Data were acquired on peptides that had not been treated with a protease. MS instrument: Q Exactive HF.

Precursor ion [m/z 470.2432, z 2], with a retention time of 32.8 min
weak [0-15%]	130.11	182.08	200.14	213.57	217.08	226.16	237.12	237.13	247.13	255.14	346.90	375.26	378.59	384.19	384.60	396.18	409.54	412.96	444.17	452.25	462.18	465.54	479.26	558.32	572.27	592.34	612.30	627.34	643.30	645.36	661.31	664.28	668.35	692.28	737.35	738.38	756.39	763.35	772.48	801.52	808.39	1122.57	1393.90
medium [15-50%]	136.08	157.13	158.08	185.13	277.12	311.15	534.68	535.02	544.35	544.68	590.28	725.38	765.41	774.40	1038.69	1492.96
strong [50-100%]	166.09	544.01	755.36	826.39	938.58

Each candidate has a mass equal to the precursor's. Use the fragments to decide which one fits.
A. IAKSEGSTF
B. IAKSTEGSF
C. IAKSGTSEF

The answer is C, IAKSGTSEF.

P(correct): 99%
Explained peaks: y1 +F = 166.09, y7 = 755.36, y8 +A = 826.39, b2 +IA = 185.13, b6 = 558.32, b7 +S = 645.36, b8 +E = 774.40, y2-H2O = 277.12, y7-H2O = 737.35, y8-H2O = 808.39, b7-H2O = 627.34, b8-H2O = 756.39, a2 = 157.13